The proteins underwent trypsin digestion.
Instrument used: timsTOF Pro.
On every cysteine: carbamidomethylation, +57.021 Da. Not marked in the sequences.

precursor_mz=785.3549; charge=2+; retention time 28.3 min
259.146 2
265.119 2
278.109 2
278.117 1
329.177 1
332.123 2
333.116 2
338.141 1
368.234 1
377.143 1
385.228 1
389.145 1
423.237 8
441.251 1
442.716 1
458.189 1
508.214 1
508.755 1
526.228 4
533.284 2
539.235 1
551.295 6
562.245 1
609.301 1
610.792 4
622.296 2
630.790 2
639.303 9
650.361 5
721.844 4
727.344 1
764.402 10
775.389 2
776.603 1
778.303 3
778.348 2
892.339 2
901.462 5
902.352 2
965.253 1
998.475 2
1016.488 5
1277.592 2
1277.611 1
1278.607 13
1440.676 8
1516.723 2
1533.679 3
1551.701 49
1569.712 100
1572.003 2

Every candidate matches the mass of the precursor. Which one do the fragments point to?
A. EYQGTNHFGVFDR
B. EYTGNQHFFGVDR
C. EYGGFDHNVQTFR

C: EYGGFDHNVQTFR. Tally of matched b and y ions: 3 for A, 3 for B and 11 for C.

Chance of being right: 99%
Ions assigned: 265.119 is a2, 332.123 is b3-18, 377.143 is int(GGFD), 389.145 is b4-18, 423.237 is y3, 442.716 is y7-17^2, 508.755 is y8^2, 533.284 is y4-18, 551.295 is y4, 610.792 is y10^2, 630.790 is y11-17^2, 639.303 is y11^2, 650.361 is y5, 764.402 is y6, 901.462 is y7, 902.352 is b8-18, 998.475 is y8-18, 1016.488 is y8, 1277.611 is y11, 1440.676 is y12, 1569.712 is p